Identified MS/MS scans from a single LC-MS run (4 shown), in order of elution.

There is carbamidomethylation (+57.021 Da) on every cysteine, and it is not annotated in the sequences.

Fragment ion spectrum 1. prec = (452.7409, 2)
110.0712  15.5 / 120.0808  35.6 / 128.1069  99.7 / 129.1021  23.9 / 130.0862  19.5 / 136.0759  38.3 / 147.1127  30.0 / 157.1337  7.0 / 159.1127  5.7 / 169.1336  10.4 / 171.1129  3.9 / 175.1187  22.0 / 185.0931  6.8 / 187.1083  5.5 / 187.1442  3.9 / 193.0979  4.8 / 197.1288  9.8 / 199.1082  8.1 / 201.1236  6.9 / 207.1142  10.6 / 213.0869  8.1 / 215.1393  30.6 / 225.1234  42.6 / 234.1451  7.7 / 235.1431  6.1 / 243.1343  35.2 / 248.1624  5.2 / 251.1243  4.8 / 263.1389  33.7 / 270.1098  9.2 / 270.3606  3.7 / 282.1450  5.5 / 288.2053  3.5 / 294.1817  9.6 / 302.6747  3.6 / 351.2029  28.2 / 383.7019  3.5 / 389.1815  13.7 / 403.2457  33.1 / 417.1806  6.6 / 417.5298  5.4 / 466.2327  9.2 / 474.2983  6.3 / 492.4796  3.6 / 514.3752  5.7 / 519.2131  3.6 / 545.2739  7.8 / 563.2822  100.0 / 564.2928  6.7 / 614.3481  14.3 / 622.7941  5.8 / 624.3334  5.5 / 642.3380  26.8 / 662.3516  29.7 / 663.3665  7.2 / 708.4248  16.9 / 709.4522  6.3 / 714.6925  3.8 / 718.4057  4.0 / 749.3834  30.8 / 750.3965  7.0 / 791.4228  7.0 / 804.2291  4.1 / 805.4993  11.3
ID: [Acetyl]-LSVPDGFK - very high
Organism: Homo sapiens
Neutral mass: 903.467 Da
Annotation: 120.0808 F immonium, 128.1069 a1, 129.1021 y1-H2O, 130.0862 y1-NH3, 147.1127 y1, 159.1127 int SV-CO, 169.1336 int VP-CO, 185.0931 int PD-CO, 187.1083 int SV, 197.1288 int VP, 213.0869 int PD, 215.1393 a2, 225.1234 b2-H2O, 243.1343 b2, 270.1098 int PDG, 282.1450 y5 2+, 294.1817 y2, 351.2029 y3, 417.1806 int PDGF, 466.2327 y4, 545.2739 y5-H2O, 563.2822 y5, 662.3516 y6, 749.3834 y7

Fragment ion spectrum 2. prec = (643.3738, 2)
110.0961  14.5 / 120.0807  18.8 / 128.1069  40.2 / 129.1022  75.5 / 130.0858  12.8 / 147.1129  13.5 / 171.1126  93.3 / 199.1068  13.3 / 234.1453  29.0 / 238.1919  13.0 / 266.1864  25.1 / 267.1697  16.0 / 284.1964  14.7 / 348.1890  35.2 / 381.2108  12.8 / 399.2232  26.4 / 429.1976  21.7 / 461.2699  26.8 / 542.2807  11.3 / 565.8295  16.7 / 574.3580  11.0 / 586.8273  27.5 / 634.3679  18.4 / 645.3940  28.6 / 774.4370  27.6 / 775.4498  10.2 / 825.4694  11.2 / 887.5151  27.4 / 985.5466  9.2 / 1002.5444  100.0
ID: [Acetyl]-LKDLEALLNSK - very high
Organism: Homo sapiens
Neutral mass: 1284.733 Da
Annotation: 128.1069 a1, 129.1022 y1-H2O, 130.0858 y1-NH3, 147.1129 y1, 234.1453 y2, 266.1864 b2-H2O, 267.1697 b2-NH3, 284.1964 b2, 348.1890 y3, 381.2108 b3-H2O, 399.2232 b3, 429.1976 int DLEA, 461.2699 y4, 565.8295 y10 2+, 574.3580 y5, 634.3679 p-H2O 2+, 645.3940 y6, 774.4370 y7, 825.4694 b7, 887.5151 y8, 1002.5444 y9

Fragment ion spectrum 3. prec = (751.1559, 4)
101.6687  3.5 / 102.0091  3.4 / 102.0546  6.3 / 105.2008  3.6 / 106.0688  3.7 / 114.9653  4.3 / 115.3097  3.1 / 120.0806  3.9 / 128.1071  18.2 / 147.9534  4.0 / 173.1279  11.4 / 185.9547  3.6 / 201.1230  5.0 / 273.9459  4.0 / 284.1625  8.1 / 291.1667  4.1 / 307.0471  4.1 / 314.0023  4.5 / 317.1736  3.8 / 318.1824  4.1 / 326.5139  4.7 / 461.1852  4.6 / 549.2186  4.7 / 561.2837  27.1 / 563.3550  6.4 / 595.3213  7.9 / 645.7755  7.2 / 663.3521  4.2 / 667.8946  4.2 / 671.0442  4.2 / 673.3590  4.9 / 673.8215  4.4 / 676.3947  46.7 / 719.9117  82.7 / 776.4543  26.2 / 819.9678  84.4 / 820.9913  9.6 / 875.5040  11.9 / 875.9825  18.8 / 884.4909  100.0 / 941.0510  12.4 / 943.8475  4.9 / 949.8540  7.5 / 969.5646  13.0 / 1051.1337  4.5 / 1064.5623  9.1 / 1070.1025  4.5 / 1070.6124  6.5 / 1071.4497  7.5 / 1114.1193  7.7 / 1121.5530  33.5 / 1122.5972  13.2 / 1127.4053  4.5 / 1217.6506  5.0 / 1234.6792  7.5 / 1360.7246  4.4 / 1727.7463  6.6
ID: [Acetyl]-LQELHLSSNGLESLSPEFLRPVPQLR - high
Organism: Homo sapiens
Neutral mass: 3000.594 Da
Annotation: 102.0546 E immonium, 120.0806 F immonium, 128.1071 a1, 173.1279 int LS-CO, 201.1230 int LS, 284.1625 b2, 561.2837 b10 2+, 563.3550 y9 2+, 663.3521 b5, 667.8946 y11-NH3 2+, 673.8215 b12-NH3 2+, 676.3947 y11 2+, 719.9117 y12 2+, 776.4543 y13 2+, 819.9678 y14 2+, 875.9825 y15-NH3 2+, 884.4909 y15 2+, 941.0510 y16 2+, 1070.1025 y19 2+, 1070.6124 y19 2+ isotope, 1121.5530 b10

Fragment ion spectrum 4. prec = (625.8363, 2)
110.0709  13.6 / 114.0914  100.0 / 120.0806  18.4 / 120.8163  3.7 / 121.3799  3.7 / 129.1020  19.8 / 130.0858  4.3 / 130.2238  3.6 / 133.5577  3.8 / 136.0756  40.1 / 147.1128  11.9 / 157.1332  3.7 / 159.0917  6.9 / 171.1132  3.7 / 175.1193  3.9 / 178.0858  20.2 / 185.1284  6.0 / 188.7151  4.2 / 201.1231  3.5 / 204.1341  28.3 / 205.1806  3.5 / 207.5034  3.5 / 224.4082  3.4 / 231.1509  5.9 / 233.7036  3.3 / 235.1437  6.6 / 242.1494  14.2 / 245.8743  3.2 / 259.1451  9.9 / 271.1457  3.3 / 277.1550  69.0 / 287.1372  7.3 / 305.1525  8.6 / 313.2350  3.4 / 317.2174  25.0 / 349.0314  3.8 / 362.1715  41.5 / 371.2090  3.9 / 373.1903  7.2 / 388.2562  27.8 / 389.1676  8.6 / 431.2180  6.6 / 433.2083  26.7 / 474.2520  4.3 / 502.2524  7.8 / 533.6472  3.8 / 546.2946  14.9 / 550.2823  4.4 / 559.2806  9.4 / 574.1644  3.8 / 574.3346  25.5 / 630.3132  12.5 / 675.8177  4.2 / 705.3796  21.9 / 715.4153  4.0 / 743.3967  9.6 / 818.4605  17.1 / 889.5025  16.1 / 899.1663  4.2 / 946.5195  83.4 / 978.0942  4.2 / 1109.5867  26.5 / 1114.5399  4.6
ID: [Acetyl]-VYGALMWALGK - very high
Organism: Homo sapiens
Neutral mass: 1249.658 Da
Annotation: 114.0914 a1, 129.1020 y1-H2O, 130.0858 y1-NH3, 136.0756 Y immonium, 147.1128 y1, 157.1332 int AL-CO, 159.0917 W immonium, 171.1132 int LG, 185.1284 int AL, 204.1341 y2, 242.1494 int GAL, 277.1550 a2, 287.1372 b2-H2O, 305.1525 b2, 317.2174 y3, 362.1715 b3, 371.2090 int WAL, 373.1903 int GALM, 388.2562 y4, 389.1676 int MWA, 433.2083 b4, 502.2524 int ALMW, 546.2946 b5, 574.3346 y5, 705.3796 y6, 818.4605 y7, 889.5025 y8, 946.5195 y9, 1109.5867 y10

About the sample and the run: Source organism: Homo sapiens. Cleavage enzyme: trypsin. Fragmentation = HCD.